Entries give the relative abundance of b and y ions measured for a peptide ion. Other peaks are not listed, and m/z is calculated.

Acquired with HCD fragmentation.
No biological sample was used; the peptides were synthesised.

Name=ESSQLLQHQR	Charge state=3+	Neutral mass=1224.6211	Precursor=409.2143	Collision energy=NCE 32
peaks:
922.522 , 1 [y7]
794.463 , 25 [y6]
681.379 , 57 [y5]
568.295 , 94 [y4]
548.797 , 3 [y9++]
505.281 , 11 [y8++]
461.764 , 4 [y7++]
440.236 , 100 [y3]
397.735 , 37 [y6++]
341.193 , 45 [y5++]
303.178 , 46 [y2]
284.651 , 9 [y4++]
220.622 , 16 [y3++]
217.082 , 3 [b2]
175.119 , 26 [y1]
$$$$

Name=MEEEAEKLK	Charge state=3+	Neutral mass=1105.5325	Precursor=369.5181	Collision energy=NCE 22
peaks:
846.457 , 2 [y7]
719.255 , 1 [b6]
717.414 , 18 [y6]
590.213 , 1 [b5]
588.372 , 19 [y5]
519.176 , 5 [b4]
517.334 , 14 [y4]
488.253 , 100 [y8++]
480.721 , 1 [b8++]
423.732 , 28 [y7++]
390.133 , 4 [b3]
388.292 , 14 [y3]
359.211 , 5 [y6++]
294.689 , 11 [y5++]
261.090 , 15 [b2]
260.197 , 9 [y2]
259.171 , 1 [y4++]
194.650 , 1 [y3++]
147.113 , 13 [y1]
$$$$

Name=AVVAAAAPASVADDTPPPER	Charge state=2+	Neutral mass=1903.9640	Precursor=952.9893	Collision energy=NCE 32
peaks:
1635.797 , 2 [y17]
1564.760 , 6 [y16]
1493.723 , 13 [y15]
1422.686 , 19 [y14]
1351.649 , 100 [y13]
1254.596 , 4 [y12]
1183.559 , 7 [y11]
997.458 , 11 [y9]
926.421 , 4 [y8]
811.394 , 11 [y7]
696.367 , 28 [y6]
676.328 , 4 [y13++]
595.320 , 28 [y5]
554.330 , 8 [b7]
498.267 , 6 [y4]
483.293 , 31 [b6]
412.255 , 24 [b5]
401.214 , 2 [y3]
341.218 , 19 [b4]
270.181 , 22 [b3]
175.119 , 6 [y1]
171.113 , 14 [b2]
$$$$

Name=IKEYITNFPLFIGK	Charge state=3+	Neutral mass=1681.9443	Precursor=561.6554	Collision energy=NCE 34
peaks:
1009.535 , 9 [b8]
935.535 , 6 [y8]
862.467 , 25 [b7]
821.492 , 12 [y7]
674.424 , 100 [y6]
647.376 , 13 [b5]
577.371 , 18 [y5]
553.798 , 5 [b9++]
534.292 , 15 [b4]
505.271 , 6 [b8++]
464.287 , 32 [y4]
431.737 , 5 [b7++]
411.250 , 4 [y7++]
371.229 , 6 [b3]
337.715 , 41 [y6++]
317.218 , 22 [y3]
242.186 , 12 [b2]
204.134 , 25 [y2]
147.113 , 30 [y1]
$$$$

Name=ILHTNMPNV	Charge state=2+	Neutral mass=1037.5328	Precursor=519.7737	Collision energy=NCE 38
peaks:
921.461 , 6 [b8]
710.365 , 100 [b6]
579.325 , 97 [b5]
465.282 , 33 [b4]
460.222 , 7 [y4]
364.234 , 99 [b3]
329.182 , 56 [y3]
290.166 , 7 [b5++]
232.129 , 36 [y2]
227.175 , 4 [b2]
118.086 , 27 [y1]
$$$$

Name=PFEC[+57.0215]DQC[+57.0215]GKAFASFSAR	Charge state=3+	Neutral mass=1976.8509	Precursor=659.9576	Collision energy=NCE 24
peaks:
1122.434 , 3 [b9]
1041.548 , 2 [y10]
994.339 , 5 [b8]
984.526 , 3 [y9]
940.906 , 57 [y16++]
937.318 , 5 [b7]
867.372 , 100 [y15++]
856.431 , 31 [y8]
802.851 , 43 [y14++]
785.394 , 31 [y7]
777.287 , 4 [b6]
722.836 , 14 [y13++]
706.292 , 6 [b12++]
670.774 , 11 [b11++]
665.322 , 27 [y12++]
649.229 , 16 [b5]
601.293 , 6 [y11++]
597.239 , 25 [b10++]
567.289 , 23 [y5]
534.202 , 3 [b4]
521.277 , 6 [y10++]
492.767 , 5 [y9++]
480.257 , 5 [y4]
374.171 , 18 [b3]
333.188 , 3 [y3]
246.156 , 3 [y2]
245.128 , 35 [b2]
175.119 , 12 [y1]
$$$$

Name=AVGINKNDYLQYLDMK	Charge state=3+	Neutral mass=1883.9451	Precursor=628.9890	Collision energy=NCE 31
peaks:
1302.604 , 29 [y10]
1073.534 , 24 [y8]
975.489 , 42 [b9]
910.470 , 43 [y7]
857.927 , 83 [y14++]
812.426 , 50 [b8]
797.386 , 60 [y6]
772.874 , 33 [y12++]
715.853 , 7 [y11++]
669.328 , 95 [y5]
506.264 , 40 [y4]
393.180 , 43 [y3]
341.218 , 7 [b4]
278.153 , 100 [y2]
228.134 , 32 [b3]
171.113 , 69 [b2]
147.113 , 56 [y1]
$$$$

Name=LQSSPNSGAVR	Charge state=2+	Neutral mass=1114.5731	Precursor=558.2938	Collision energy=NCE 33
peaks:
1002.496 , 2 [y10]
874.438 , 100 [y9]
787.406 , 19 [y8]
700.374 , 40 [y7]
603.321 , 3 [y6]
501.752 , 1 [y10++]
489.278 , 4 [y5]
416.214 , 1 [b4]
402.246 , 3 [y4]
394.206 , 2 [y8++]
350.690 , 9 [y7++]
345.224 , 1 [y3]
329.182 , 5 [b3]
274.187 , 1 [y2]
242.150 , 31 [b2]
175.119 , 4 [y1]
$$$$

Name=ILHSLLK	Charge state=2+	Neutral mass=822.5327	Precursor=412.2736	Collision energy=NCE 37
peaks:
710.456 , 19 [y6]
597.372 , 53 [y5]
564.350 , 17 [b5]
460.313 , 77 [y4]
451.266 , 93 [b4]
373.281 , 28 [y3]
364.234 , 35 [b3]
355.732 , 10 [y6++]
299.190 , 55 [y5++]
260.197 , 56 [y2]
227.175 , 12 [b2]
147.113 , 100 [y1]
$$$$

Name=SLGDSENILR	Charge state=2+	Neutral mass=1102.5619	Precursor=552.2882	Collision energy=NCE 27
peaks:
1016.537 , 1 [y9]
929.457 , 1 [b9]
903.453 , 100 [y8]
846.432 , 10 [y7]
816.373 , 1 [b8]
731.405 , 19 [y6]
703.289 , 1 [b7]
644.373 , 6 [y5]
589.246 , 1 [b6]
515.330 , 8 [y4]
508.772 , 6 [y9++]
460.204 , 1 [b5]
452.230 , 1 [y8++]
423.719 , 1 [y7++]
401.287 , 3 [y3]
373.172 , 5 [b4]
366.206 , 2 [y6++]
288.203 , 8 [y2]
258.145 , 7 [b3]
201.123 , 47 [b2]
175.119 , 7 [y1]
$$$$

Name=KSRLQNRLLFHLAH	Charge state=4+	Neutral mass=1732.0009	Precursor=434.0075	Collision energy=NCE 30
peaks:
697.412 , 22 [b11++]
681.394 , 1 [y11++]
628.883 , 28 [b10++]
624.852 , 1 [y10++]
624.325 , 2 [y5]
560.822 , 1 [y9++]
555.349 , 9 [b9++]
535.643 , 47 [y13+++]
526.651 , 5 [b13+++]
506.632 , 2 [y12+++]
502.972 , 5 [b12+++]
498.807 , 1 [b8++]
477.257 , 9 [y4]
465.277 , 18 [b11+++]
454.598 , 1 [y11+++]
442.265 , 2 [b7++]
425.750 , 40 [y7++]
419.591 , 2 [b10+++]
370.568 , 1 [b9+++]
369.208 , 1 [y6++]
340.198 , 20 [y3]
336.203 , 1 [y8+++]
332.874 , 1 [b8+++]
312.666 , 4 [y5++]
239.132 , 16 [y4++]
227.114 , 23 [y2]
156.077 , 100 [y1]
$$$$

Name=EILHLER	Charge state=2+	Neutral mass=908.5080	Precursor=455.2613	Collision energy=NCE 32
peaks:
667.389 , 85 [y5]
554.305 , 100 [y4]
493.277 , 3 [b4]
417.246 , 85 [y3]
390.740 , 3 [y6++]
334.198 , 37 [y5++]
304.162 , 20 [y2]
277.656 , 92 [y4++]
243.134 , 32 [b2]
175.119 , 36 [y1]
$$$$

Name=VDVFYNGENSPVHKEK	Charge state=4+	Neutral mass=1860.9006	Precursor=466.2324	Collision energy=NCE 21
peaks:
938.505 , 1 [y8]
824.462 , 1 [y7]
795.367 , 4 [b7]
774.876 , 11 [y13++]
737.430 , 7 [y6]
701.341 , 9 [y12++]
624.303 , 18 [b5]
619.810 , 30 [y11++]
562.788 , 86 [y10++]
549.942 , 4 [y14+++]
541.309 , 2 [y4]
534.278 , 16 [y9++]
516.920 , 4 [y13+++]
469.756 , 100 [y8++]
467.897 , 2 [y12+++]
461.239 , 56 [b4]
413.542 , 4 [y11+++]
412.735 , 19 [y7++]
404.250 , 2 [y3]
375.528 , 4 [y10+++]
369.219 , 9 [y6++]
356.521 , 1 [y9+++]
314.171 , 35 [b3]
313.507 , 3 [y8+++]
276.155 , 1 [y2]
215.103 , 23 [b2]
147.113 , 2 [y1]
$$$$